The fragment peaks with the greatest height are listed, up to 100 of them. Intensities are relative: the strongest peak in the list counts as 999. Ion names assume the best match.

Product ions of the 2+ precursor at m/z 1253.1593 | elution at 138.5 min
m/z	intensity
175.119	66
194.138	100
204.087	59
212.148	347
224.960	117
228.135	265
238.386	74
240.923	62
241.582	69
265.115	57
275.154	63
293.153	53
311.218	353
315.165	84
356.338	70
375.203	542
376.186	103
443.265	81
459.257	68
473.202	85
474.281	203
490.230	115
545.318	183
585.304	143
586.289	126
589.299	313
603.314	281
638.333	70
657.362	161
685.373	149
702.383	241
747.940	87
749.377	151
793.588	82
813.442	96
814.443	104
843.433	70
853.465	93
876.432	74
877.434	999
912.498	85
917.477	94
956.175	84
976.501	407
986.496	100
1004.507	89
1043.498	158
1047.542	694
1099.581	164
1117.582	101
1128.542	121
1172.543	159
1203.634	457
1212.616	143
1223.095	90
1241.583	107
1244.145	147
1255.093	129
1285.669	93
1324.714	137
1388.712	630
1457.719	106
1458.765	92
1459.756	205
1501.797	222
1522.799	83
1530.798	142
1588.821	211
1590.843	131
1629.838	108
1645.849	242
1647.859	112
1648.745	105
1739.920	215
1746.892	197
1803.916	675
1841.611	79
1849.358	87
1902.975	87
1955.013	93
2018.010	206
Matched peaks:
212.148 y2 +GK(+8)
311.218 y3 +V
474.281 y4 +Y
545.318 y5 +A
749.377 y7 +GM(ox)
877.434 y9 +GA
976.501 y10 +V
1047.542 y11 +A
1203.634 y13 +GV
1388.712 y15 +GQ
1501.797 y16 +L
1588.821 y17 +S
1645.849 y18 +G
1746.892 y19 +T
1803.916 y20 +G
1902.975 y21 +V
2018.010 y22 +D
228.135 b2 +LN
375.203 b3 +F
603.314 b5 +ID
702.383 b6 +V
917.477 b9 +GTG
1004.507 b10 +S
1117.582 b11 +L
1458.765 b15
194.138 y2-H2O
685.373 y7-CH4SO
912.498 y10-CH4SO
1324.714 y15-CH4SO
1739.920 y20-CH4SO
585.304 b5-H2O
586.289 b5-NH3
843.433 b8-NH3
986.496 b10-H2O
1099.581 b11-H2O
1244.145 parent-H2O^2+
315.165 internal VGTG
376.186 internal FID
490.230 internal NFID
Proposed sequence: LNFIDVGTGSLGQGVAVGAGM(ox)AYVGK(+8) (probable, 90%)
PTMs: oxidation on M21 and a heavy SILAC label on K26
Elemental formula: C104[13C]6H177N27[15N]2O35S
Explained intensity: 69%
Bond coverage: 19 of 25
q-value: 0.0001
Protein: transketolase (Tkt, Q9VHN7)
Position in protein: 114-139
Observed mass: 2504.304 Da
Residues whose order the peaks leave open: L1-N2, G12-Q13, G14-V15, G18-A19, G20-M21, G25-K26

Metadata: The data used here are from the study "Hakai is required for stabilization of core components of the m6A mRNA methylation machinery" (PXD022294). The biological source of the sample is Drosophila melanogaster. Experimental condition: strain: S2R+; material: cells; silac mix: Hakai knockdown (heavy) vs lacZ control knockdown (light), forward. The proteins underwent trypsin digestion. MS/MS on Q Exactive Plus, fragmentation by HCD.